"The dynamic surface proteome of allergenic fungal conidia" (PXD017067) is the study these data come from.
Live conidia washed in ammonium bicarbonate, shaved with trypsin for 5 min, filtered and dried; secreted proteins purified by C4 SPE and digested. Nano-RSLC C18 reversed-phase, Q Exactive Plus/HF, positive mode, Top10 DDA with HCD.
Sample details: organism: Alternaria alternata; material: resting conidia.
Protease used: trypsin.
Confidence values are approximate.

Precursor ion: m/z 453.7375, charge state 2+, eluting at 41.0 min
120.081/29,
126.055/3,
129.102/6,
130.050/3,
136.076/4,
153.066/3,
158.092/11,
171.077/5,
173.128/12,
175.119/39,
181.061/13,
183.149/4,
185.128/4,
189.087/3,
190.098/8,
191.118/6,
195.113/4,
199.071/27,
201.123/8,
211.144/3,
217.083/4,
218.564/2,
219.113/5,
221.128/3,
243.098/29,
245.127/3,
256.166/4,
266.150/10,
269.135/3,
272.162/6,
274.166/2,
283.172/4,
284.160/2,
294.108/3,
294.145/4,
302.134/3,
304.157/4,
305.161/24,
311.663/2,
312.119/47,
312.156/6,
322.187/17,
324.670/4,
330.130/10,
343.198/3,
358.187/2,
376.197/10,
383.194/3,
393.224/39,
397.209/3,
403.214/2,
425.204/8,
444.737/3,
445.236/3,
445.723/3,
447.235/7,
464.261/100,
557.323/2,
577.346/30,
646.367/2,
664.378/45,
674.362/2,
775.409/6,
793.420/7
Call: [Acetyl]-AESLAAFR
Match probability: 99%
Other candidates: none
Formula: C40H63N11O13
Calculated mass: 905.4607 Da
Error: -0.3 ppm
Protein: Uncharacterized protein (AA0117_g10451, A0A177DF31)
Position in protein: 2-9
What each peak is:
| m/z | ion |
|---|---|
| 175.119 | y1 |
| 322.187 | y2 |
| 393.224 | y3 |
| 464.261 | y4 |
| 577.346 | y5 |
| 664.378 | y6 |
| 793.420 | y7 |
| 397.209 | y7 2+ |
| 243.098 | b2 |
| 330.130 | b3 |
| 158.092 | y1-NH3 |
| 305.161 | y2-NH3 |
| 376.197 | y3-NH3 |
| 447.235 | y4-NH3 |
| 646.367 | y6-H2O |
| 775.409 | y7-H2O |
| 312.119 | b3-H2O |
| 425.204 | b4-H2O |
| 302.134 | a3 |
| 444.737 | prec-H2O 2+ |
| 173.128 | internal-SL-CO |
| 185.128 | internal-LA |
| 189.087 | internal-ES-CO |
| 191.118 | internal-AF-CO |
| 199.071 | internal-ES-H2O |
| 201.123 | internal-SL |
| 217.083 | internal-ES |
| 219.113 | internal-AF |
| 256.166 | internal-LAA |
| 272.162 | internal-SLA |
| 343.198 | internal-SLAA |
| 120.081 | F immonium |
| 445.236 | prec-H2O 2+ 13C |